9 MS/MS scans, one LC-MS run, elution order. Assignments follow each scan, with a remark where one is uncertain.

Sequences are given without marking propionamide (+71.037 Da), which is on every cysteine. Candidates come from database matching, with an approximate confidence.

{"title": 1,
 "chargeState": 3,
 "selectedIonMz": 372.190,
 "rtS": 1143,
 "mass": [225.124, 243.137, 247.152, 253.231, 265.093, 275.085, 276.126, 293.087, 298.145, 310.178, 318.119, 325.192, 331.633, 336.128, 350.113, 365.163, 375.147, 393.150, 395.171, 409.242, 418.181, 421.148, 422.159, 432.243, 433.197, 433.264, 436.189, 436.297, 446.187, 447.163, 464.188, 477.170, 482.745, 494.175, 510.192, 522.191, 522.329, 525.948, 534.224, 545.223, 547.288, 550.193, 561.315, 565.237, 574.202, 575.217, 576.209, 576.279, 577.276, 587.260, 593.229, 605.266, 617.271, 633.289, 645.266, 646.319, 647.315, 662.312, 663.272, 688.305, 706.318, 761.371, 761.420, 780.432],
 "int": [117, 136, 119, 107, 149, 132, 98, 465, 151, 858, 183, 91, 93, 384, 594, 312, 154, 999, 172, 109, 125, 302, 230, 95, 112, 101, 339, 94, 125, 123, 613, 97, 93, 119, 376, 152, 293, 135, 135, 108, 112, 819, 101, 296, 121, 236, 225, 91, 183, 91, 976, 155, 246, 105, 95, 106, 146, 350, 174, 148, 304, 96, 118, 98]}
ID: T(-18.01)DHGAEIVYK - low, 55%; else TD(-18.01)HGAEIVYK - very low, 35%
Identified fragments (best match): 310.178 y2, 409.242 y3, 522.329 y4, 336.128 b3, 393.150 b4, 464.188 b5, 593.229 b6, 706.318 b7, 761.420 y7-H2O, 318.119 b3-H2O, 375.147 b4-H2O, 575.217 b6-H2O, 688.305 b7-H2O, 565.237 a6

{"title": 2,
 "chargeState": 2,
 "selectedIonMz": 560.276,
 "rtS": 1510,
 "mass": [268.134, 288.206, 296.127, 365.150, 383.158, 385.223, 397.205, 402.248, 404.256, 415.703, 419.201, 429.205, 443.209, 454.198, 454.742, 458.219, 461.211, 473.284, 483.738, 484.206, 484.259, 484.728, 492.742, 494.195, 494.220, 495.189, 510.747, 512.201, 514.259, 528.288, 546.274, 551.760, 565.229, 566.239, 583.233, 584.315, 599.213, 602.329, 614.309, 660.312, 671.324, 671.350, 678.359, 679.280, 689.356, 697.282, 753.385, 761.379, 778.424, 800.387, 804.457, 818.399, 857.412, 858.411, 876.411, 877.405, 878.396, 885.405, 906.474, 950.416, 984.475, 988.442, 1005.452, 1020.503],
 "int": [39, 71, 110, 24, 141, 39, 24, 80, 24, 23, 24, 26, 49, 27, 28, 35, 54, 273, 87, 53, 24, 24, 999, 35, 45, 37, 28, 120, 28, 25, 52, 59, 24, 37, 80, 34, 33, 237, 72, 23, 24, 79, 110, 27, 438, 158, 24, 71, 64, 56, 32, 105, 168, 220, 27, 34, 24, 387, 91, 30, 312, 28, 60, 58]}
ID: YVGE(-18.01)SEANIR - medium, 75%
Identified fragments: 288.206 y2, 402.248 y3, 473.284 y4, 602.329 y5, 689.356 y6, 800.387 y7, 857.412 y8, 429.205 y8++, 385.223 y3-NH3, 584.315 y5-H2O, 671.350 y6-H2O, 551.760 prec-NH3++

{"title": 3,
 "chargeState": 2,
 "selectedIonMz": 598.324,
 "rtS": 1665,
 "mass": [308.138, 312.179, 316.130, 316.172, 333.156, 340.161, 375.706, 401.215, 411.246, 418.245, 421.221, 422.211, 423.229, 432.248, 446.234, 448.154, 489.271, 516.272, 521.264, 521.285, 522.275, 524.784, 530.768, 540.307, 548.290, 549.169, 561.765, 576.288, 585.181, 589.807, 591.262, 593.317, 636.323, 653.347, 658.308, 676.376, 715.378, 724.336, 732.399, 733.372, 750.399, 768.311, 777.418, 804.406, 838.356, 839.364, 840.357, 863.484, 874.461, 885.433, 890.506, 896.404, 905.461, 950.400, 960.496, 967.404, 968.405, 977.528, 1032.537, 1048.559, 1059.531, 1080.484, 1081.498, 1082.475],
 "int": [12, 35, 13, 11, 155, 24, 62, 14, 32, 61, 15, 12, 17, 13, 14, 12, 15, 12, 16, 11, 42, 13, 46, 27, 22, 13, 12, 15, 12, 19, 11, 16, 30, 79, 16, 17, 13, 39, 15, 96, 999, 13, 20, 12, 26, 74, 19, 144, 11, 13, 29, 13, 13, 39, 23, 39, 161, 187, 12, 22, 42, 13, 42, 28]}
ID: FANLPNQVHR - high, 99%
PTMs: none
Calculated monoisotopic mass: 1194.6258 Da
Identified fragments: 312.179 y2, 411.246 y3, 653.347 y5, 750.399 y6, 375.706 y6++, 863.484 y7, 432.248 y7++, 977.528 y8, 489.271 y8++, 1048.559 y9, 524.784 y9++, 333.156 b3, 446.234 b4, 522.275 y4-NH3, 636.323 y5-NH3, 733.372 y6-NH3, 960.496 y8-NH3, 516.272 y9-NH3++, 316.130 b3-NH3, 418.245 a4, 589.807 prec-NH3++, 340.161 internal PNQ, 576.288 internal PNQVH

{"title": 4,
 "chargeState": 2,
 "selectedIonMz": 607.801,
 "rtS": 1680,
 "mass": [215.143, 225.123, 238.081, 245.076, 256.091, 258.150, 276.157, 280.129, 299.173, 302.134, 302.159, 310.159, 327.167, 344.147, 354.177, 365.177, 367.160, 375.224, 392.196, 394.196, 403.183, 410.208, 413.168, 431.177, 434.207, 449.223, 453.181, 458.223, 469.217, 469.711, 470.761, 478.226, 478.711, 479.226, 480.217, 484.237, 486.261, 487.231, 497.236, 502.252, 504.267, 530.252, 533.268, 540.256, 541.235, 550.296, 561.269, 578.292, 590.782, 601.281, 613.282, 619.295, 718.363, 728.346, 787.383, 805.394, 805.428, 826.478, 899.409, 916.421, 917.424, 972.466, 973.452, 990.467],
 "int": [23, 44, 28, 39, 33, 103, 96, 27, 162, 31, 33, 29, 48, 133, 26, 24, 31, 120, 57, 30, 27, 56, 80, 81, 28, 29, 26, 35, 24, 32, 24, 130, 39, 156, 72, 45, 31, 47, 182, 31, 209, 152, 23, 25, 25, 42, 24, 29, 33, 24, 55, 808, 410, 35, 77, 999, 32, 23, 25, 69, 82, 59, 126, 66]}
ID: (-18.01)-EIGQSVDEVEK - medium, 75%
Identified fragments: 276.157 y2, 375.224 y3, 504.267 y4, 619.295 y5, 718.363 y6, 805.394 y7, 990.467 y9, 225.123 b2, 410.208 b4, 497.236 b5, 486.261 y4-H2O, 601.281 y5-H2O, 787.383 y7-H2O, 394.196 y7-H2O++, 916.421 y8-NH3, 458.223 y8-H2O++, 972.466 y9-H2O, 973.452 y9-NH3, 392.196 b4-H2O, 479.226 b5-H2O, 578.292 b6-H2O, 245.076 internal DE, 299.173 internal IGQ, 302.134 internal SVD, 344.147 internal VDE, 431.177 internal SVDE

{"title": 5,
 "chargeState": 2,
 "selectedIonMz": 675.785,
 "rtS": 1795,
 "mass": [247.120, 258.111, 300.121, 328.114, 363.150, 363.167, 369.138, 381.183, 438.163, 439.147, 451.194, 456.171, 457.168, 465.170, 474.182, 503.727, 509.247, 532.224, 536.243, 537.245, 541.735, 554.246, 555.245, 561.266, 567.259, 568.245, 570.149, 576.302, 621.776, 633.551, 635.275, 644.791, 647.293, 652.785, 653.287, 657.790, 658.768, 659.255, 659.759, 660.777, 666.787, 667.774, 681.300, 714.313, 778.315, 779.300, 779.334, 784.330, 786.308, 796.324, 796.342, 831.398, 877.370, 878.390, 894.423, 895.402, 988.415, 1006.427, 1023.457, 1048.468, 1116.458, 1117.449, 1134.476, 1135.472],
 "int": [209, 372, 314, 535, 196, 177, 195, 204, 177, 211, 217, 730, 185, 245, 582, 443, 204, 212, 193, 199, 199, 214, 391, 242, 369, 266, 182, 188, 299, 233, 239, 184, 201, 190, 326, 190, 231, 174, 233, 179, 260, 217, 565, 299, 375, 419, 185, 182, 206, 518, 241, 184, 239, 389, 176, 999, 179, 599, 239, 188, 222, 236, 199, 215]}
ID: DT(-18.01)EQVDNWM(+15.99)SK - low, 40%; else D(-18.01)TEQVDNWM(+15.99)SK - very low, 25%; else DTE(-18.01)QVDNWM(+15.99)SK - very low, 20%
Identified fragments (best match): 381.183 y3, 567.259 y4, 681.300 y5, 796.324 y6, 895.402 y7, 1023.457 y8, 328.114 b3, 456.171 b4, 555.245 b5, 363.167 y3-H2O, 778.315 y6-H2O, 779.300 y6-NH3, 831.398 y7-CH4SO, 877.370 y7-H2O, 1006.427 y8-NH3, 503.727 y8-NH3++, 1134.476 y9-H2O, 1135.472 y9-NH3, 568.245 y9-NH3++, 438.163 b4-H2O, 439.147 b4-NH3, 300.121 a3, 666.787 prec-H2O++

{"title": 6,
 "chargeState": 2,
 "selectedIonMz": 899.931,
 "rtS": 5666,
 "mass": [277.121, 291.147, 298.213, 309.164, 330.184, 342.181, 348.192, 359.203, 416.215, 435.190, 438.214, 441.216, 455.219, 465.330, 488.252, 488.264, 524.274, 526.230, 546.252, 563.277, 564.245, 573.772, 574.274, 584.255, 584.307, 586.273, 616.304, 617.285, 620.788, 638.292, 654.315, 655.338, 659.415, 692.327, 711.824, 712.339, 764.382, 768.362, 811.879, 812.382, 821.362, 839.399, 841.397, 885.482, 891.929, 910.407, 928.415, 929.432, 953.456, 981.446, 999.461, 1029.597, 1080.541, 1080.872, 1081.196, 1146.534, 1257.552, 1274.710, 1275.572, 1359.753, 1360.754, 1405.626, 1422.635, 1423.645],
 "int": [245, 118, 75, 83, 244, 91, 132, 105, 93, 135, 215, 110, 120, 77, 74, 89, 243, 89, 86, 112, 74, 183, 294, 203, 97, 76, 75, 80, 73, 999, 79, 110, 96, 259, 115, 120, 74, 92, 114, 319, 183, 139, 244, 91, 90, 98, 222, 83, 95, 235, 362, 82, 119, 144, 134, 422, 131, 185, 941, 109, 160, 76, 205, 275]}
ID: ELT(-18.01)EEKESAFEFLSSA - very low, 25%; else ELTEE(-18.01)KESAFEFLSSA - very low, 20%; else ELTEEKE(-18.01)SAFEFLSSA - very low, 15%; else E(-18.01)LTEEKESAFEFLSSA - very low, 10%
Identified fragments (best match): 524.274 y5, 455.219 b4, 584.255 b5, 712.339 b6, 841.397 b7, 928.415 b8, 999.461 b9, 1146.534 b10, 573.772 b10++, 1275.572 b11, 638.292 b11++, 1422.635 b12, 711.824 b12++, 768.362 b13++, 811.879 b14++, 910.407 b8-H2O, 981.446 b9-H2O, 1257.552 b11-H2O, 1405.626 b12-NH3, 348.192 internal FLS, 416.215 internal KESA, 435.190 internal ESAF, 1423.645 b12 isotope

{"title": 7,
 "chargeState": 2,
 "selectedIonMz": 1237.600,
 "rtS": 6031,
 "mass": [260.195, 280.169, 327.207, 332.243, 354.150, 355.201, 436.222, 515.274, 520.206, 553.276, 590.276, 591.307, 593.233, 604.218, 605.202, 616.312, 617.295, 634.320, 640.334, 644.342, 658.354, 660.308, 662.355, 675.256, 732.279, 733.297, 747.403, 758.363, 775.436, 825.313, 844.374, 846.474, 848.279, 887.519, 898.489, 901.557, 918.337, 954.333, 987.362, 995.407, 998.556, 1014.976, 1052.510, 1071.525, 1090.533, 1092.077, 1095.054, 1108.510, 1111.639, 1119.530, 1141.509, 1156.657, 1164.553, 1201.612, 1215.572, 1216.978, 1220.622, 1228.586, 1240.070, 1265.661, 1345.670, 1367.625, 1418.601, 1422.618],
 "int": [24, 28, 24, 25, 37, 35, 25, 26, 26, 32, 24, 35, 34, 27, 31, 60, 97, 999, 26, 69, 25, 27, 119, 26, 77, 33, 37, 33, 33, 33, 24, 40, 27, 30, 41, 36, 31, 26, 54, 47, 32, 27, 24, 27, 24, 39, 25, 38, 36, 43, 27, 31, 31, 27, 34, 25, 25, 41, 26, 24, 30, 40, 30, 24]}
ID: TTFVNVIASGQFSEDMIPTVGFN - fairly high, 90%
PTMs: none
Calculated monoisotopic mass: 2473.1835 Da
Identified fragments: 436.222 y4, 634.320 y6, 747.403 y7, 662.355 b6, 775.436 b7, 846.474 b8, 1265.661 b12, 616.312 y6-H2O, 617.295 y6-NH3, 644.342 b6-H2O, 1228.586 prec-H2O++, 355.201 internal PTVG

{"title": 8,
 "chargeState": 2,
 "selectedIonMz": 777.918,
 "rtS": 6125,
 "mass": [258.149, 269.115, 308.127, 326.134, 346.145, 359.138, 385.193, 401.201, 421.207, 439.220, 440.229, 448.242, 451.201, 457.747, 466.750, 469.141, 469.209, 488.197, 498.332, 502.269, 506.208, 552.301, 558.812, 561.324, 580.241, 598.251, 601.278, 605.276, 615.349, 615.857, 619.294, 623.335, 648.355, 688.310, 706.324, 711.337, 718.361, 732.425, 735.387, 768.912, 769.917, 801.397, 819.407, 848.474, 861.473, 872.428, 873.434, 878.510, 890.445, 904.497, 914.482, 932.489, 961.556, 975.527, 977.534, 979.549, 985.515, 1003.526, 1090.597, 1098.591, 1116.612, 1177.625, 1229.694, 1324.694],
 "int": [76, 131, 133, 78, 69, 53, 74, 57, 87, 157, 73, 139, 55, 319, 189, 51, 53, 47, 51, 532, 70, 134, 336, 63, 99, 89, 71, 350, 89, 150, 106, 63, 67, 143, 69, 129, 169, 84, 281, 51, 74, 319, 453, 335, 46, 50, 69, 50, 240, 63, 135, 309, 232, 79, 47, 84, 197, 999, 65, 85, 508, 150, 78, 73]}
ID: LPCSFVTLALLGSY - high, 99%
PTMs: only the fixed ones
Calculated monoisotopic mass: 1553.8164 Da
Identified fragments: 269.115 y2, 326.134 y3, 439.220 y4, 552.301 y5, 623.335 y6, 385.193 b3, 619.294 b5, 718.361 b6, 819.407 b7, 932.489 b8, 1003.526 b9, 1116.612 b10, 1229.694 b11, 308.127 y3-H2O, 421.207 y4-H2O, 601.278 b5-H2O, 801.397 b7-H2O, 914.482 b8-H2O, 985.515 b9-H2O, 1098.591 b10-H2O, 904.497 a8, 975.527 a9, 768.912 prec-H2O++, 359.138 internal PCS, 506.208 internal PCSF, 605.276 internal PCSFV, 706.324 internal PCSFVT

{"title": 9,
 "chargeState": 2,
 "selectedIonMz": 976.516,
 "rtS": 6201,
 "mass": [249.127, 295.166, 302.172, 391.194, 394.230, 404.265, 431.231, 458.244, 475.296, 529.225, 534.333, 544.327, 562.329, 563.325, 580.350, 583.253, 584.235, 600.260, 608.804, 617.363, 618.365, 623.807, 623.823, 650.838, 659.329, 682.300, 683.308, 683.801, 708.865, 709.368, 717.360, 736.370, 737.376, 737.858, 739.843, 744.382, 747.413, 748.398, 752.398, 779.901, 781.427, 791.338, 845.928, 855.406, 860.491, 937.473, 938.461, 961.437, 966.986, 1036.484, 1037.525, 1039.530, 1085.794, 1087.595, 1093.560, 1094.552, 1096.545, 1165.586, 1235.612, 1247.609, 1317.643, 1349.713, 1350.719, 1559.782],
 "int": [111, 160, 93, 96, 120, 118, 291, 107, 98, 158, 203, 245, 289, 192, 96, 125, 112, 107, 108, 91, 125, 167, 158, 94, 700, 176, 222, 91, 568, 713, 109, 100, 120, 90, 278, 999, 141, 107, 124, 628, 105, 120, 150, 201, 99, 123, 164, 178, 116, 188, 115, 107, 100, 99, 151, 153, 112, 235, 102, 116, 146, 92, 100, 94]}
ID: SITFLCGDAGPLAVAAVLY - fairly high, 90%
PTMs: only the fixed ones
Calculated monoisotopic mass: 1951.0125 Da
Identified fragments: 295.166 y2, 394.230 y3, 302.172 b3, 562.329 b5, 736.370 b6, 1036.484 b10, 1317.643 b13, 431.231 b4-H2O, 961.437 b9-H2O, 534.333 a5

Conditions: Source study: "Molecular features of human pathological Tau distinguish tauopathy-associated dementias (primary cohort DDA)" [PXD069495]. Derived from Homo sapiens. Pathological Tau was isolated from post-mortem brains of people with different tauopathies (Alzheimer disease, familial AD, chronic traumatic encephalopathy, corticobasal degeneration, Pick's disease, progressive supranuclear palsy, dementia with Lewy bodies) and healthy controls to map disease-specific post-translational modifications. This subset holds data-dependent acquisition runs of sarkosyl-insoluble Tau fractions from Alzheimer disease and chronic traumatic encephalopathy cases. Conditions of this sample: material: cerebral cortex; clinical group: chronic traumatic encephalopathy; extract: sarkosyl-insoluble fraction. The peptides result from digestion with trypsin. Which instrument? timsTOF Pro.